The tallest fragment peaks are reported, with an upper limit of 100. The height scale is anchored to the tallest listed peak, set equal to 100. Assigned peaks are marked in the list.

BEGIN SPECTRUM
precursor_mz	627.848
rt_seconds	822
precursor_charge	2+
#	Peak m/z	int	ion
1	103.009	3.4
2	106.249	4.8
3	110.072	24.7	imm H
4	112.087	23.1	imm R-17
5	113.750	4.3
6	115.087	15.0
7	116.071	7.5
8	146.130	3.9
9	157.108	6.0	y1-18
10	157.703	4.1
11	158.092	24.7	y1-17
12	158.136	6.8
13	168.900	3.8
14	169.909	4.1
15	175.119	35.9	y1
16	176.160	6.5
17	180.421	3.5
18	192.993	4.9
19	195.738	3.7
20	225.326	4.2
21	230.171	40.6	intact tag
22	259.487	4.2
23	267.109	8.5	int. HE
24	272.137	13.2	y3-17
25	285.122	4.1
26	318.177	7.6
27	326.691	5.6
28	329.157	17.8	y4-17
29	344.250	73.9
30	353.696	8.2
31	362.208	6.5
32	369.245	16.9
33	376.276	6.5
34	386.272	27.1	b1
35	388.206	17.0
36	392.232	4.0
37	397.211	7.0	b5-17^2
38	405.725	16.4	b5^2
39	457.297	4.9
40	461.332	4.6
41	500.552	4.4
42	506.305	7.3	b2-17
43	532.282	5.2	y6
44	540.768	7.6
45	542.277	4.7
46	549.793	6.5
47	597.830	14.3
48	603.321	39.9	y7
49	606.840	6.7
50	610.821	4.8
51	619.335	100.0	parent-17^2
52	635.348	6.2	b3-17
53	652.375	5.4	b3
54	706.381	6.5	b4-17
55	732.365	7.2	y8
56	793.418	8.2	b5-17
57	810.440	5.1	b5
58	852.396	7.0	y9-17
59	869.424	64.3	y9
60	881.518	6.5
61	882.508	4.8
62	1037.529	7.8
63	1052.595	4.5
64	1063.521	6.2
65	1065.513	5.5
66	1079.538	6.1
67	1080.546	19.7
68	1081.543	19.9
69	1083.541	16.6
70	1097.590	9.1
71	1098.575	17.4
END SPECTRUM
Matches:
- (tmt)-RHEASVGGGR: confident, 99%
Molecular formula: C48[13C]4H88N19[15N]O16 | Explained intensity: 55% | Bond coverage: 6 of 9 | From protein: Myeloid leukemia factor 2 (Mlf2, Q99KX1) | Protein's organism: Mus musculus | Measured neutral mass: 1253.681 Da

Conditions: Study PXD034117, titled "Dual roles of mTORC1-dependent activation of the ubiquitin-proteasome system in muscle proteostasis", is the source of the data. Species sampled: Mus musculus. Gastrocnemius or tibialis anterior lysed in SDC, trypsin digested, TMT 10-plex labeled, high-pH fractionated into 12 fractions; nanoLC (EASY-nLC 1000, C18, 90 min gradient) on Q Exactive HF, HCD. The sample: material: skeletal muscle. Digestion of the proteins employed trypsin. Acquisition instrument: Q Exactive HF.